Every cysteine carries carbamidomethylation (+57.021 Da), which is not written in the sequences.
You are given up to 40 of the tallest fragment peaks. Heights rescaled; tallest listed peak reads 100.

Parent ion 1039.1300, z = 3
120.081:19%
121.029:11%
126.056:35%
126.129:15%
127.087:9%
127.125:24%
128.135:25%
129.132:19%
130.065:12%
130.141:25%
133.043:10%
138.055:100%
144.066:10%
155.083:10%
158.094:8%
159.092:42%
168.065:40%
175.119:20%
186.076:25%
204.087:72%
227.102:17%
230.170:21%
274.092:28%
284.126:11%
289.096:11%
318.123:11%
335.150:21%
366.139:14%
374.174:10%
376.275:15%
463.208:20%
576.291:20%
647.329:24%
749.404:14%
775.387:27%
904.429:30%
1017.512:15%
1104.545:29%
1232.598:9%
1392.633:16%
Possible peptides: {"WTTSSLACAQGPEFWCQSLEQALQCR selected as M+1": "50%", "WTTSSLACAQ[+0.9840]GPEFWCQSLEQALQCR": "40%"}
A deamidated peptide is hard to tell from a heavier isotope of the unmodified one.
Species: Homo sapiens
Labelled peaks, assuming the first: {"175.119": "y1", "335.150": "y2", "463.208": "y3", "576.291": "y4", "647.329": "y5", "775.387": "y6", "904.429": "y7", "1017.512": "y8", "1104.545": "y9", "1232.598": "y10", "1392.633": "y11", "158.094": "y1-NH3", "318.123": "y2-NH3", "284.126": "internal GPE", "374.174": "internal PEF", "120.081": "F immonium", "133.043": "C(cam) immonium", "159.092": "W immonium"}

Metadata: Species: Homo sapiens. Experimental condition: material: induced sputum supernatant. For these spectra the fragmentation method was HCD.